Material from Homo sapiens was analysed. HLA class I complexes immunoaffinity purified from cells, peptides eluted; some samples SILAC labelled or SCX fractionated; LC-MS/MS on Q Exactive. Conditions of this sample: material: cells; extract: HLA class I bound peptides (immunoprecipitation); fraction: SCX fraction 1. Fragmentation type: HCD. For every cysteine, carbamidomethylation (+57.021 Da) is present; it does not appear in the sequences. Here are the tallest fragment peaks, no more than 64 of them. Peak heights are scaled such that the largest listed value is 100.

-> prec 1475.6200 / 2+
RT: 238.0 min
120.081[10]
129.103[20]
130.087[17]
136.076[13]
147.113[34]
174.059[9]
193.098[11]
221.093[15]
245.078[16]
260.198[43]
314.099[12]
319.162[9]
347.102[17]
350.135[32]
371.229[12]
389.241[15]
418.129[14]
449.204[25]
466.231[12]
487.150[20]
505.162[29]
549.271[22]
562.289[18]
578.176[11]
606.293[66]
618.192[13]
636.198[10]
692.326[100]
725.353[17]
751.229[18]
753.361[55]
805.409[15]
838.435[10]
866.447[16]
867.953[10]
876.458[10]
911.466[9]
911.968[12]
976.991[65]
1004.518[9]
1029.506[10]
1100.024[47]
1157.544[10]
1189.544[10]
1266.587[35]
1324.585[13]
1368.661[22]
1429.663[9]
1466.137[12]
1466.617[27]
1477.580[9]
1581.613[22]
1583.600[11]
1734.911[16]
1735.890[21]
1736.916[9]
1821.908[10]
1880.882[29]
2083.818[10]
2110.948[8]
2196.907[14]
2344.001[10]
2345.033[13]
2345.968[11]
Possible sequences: {"[Carbamyl]-MEDSMDMDMSPLRPQNYLFGCELK": "90%"}
Modifications: carbamylation on the N-terminus
Bond coverage: 15 of 23
Measured neutral mass: 2949.225 Da
What each peak is:
- 147.11: y1
- 260.20: y2
- 389.24: y3
- 549.27: y4
- 606.29: y5
- 753.36: y6
- 866.45: y7
- 1029.51: y8
- 1368.66: y11
- 1734.91: y14
- 867.95: y14^2
- 1821.91: y15
- 911.47: y15^2
- 976.99: y16^2
- 1100.02: y18^2
- 1157.54: y19^2
- 1266.59: y21^2
- 129.10: y1-18
- 130.09: y1-17
- 371.23: y3-18
- 1466.62: parent-18^2
- 245.08: int(ED)
- 347.10: int(GCE)
- 120.08: immonium F
- 136.08: immonium Y
- 911.97: y15^2 M+1